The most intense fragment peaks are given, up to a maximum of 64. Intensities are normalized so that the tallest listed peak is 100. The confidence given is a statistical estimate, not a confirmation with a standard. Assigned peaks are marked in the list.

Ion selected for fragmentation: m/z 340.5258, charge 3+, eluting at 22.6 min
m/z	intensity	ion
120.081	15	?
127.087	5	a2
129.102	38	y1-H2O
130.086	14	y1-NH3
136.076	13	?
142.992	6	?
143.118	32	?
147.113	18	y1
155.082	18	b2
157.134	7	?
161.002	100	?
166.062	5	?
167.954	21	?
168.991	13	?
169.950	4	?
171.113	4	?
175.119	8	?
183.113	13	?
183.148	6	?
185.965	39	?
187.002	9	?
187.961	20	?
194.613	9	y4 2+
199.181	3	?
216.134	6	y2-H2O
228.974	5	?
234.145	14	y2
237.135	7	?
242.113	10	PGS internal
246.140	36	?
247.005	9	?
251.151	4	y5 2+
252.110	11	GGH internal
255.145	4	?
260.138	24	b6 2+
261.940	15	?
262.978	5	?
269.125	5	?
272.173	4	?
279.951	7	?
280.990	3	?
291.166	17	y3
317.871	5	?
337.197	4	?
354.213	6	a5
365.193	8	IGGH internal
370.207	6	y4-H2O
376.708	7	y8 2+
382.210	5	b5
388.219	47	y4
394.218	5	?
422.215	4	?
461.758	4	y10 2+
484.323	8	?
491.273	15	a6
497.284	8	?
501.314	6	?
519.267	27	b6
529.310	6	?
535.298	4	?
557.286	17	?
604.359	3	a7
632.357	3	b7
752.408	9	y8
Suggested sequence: PGIGGHLPGSK, very strong
Mods: none | Formula: C45H74N14O13 | Theoretical neutral mass: 1018.5560 Da | Intensity explained: 40% | Bond coverage: 9 of 10 | Observed mass: 1018.556 Da | Order not fixed by the main ion series: none

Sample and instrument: Conditions of this sample: organism: Metallosphaera javensis; material: whole cells; treatment: none (host monoculture). Digestion of the proteins employed trypsin. Spectra were recorded on Orbitrap Exploris 480 using HCD fragmentation.